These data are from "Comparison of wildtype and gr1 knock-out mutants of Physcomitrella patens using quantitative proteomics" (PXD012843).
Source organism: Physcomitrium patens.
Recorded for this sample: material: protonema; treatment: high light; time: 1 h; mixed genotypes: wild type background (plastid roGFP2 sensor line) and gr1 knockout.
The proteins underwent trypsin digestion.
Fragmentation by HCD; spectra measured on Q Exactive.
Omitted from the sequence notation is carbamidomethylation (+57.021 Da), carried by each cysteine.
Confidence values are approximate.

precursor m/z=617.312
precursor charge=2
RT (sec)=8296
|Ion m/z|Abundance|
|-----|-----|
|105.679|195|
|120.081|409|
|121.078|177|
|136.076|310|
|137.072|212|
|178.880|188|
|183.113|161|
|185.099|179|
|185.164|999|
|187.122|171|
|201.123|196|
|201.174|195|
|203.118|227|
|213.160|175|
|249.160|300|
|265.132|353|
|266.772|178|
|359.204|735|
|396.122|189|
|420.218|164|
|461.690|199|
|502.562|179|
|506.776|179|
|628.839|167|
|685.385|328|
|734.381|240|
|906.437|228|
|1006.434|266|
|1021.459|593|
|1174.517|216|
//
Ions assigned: 185.16 is a2, 359.20 is y3, 1021.46 is y9, 120.08 is imm. F, 734.38 is y6, 906.44 is y8, 213.16 is b2
Peptide: VLDGDFLDPSR (prob. 90%)
PTMs: none | Elemental formula: C54H84N14O19 | Monoisotopic mass: 1232.6037 Da | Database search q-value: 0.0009 | Protein: Uncharacterized protein (LOC112292586, A0A2K1JCT9) | Protein's organism: Physcomitrium patens | Measured neutral mass: 1232.609 Da